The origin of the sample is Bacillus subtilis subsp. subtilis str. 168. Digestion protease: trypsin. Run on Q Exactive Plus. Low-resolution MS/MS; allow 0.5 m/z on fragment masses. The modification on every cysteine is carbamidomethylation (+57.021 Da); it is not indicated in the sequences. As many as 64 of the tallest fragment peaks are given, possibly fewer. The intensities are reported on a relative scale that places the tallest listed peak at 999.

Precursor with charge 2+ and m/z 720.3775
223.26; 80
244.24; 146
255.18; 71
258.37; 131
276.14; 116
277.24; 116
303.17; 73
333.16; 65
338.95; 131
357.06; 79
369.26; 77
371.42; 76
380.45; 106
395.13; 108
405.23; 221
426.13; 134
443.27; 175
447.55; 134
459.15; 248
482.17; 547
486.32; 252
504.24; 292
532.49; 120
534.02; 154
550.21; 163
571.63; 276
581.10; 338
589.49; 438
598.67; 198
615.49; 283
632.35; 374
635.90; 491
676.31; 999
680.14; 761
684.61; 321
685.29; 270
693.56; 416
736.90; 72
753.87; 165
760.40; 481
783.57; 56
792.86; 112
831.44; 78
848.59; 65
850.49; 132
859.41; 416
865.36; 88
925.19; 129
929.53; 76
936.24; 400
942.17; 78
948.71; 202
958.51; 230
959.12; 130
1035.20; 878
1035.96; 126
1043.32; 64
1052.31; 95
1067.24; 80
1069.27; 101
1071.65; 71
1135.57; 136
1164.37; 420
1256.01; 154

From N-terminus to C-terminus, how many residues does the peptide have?
13 residues in total.

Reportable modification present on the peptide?
Yes. The peptide carries the following: cyclisation to pyroglutamate on the N-terminus.

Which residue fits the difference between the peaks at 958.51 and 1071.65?
Subtraction gives 113.14, which matches the residue mass of leucine or isoleucine (L/I) (113.08).

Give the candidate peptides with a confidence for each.
[Gln->pyro-Glu]-QQEIVVQGAVETR (confidence 99%)

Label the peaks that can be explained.
276.14 y2, 369.26 b3, 405.23 y3, 482.17 b4, 504.24 y4, 581.10 b5, 632.35 y6, 680.14 b6, 760.40 y7, 848.59 b8-17, 859.41 y8, 865.36 b8, 936.24 b9, 958.51 y9, 1071.65 y10, 1164.37 b11

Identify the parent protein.
DNA-directed RNA polymerase subunit beta' (rpoC, P37871), residues 988 to 1000.

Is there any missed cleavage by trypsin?
None.

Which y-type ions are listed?
y2, y3, y4, y6, y7, y8, y9 and y10.